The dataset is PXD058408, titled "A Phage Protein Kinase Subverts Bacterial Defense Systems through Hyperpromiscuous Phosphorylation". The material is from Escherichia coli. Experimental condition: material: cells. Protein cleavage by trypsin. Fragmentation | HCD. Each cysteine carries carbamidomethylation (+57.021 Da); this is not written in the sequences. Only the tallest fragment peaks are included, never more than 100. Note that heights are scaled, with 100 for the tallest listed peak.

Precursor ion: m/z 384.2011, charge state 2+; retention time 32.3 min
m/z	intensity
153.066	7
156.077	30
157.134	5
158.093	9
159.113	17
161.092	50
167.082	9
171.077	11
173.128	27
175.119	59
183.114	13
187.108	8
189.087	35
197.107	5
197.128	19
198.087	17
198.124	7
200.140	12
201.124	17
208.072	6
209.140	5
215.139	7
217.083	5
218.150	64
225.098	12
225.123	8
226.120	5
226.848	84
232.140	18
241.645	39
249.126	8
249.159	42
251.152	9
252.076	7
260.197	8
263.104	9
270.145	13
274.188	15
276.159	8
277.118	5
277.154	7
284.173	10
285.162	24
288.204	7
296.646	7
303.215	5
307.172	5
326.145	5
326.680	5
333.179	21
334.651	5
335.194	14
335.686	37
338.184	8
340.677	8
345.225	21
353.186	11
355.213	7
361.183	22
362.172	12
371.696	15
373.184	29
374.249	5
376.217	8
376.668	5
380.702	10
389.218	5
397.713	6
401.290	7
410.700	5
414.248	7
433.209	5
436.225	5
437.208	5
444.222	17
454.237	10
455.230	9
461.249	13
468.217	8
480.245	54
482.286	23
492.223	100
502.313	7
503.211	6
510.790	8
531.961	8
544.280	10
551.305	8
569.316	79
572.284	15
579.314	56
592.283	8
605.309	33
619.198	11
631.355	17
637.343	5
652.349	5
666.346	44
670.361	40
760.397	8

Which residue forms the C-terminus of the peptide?
Lysine (K).

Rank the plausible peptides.
TSVFDAK (prob. 0.98)

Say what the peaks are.
218.150 → y2
333.179 → y3
480.245 → y4
579.314 → y5
666.346 → y6
189.087 → b2
200.140 → y2-H2O
201.124 → y2-NH3
171.077 → b2-H2O
270.145 → b3-H2O
161.092 → a2
362.172 → internal VFD
433.209 → internal VFDA

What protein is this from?
Glyceraldehyde-3-phosphate dehydrogenase A (gapA, P0A9B4), residues 290 to 296.

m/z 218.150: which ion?
At m/z 218.150 the ion is y2, which denotes the last 2 residues (AK), charge 1+.

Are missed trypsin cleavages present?
It has none.

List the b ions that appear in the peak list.
b2.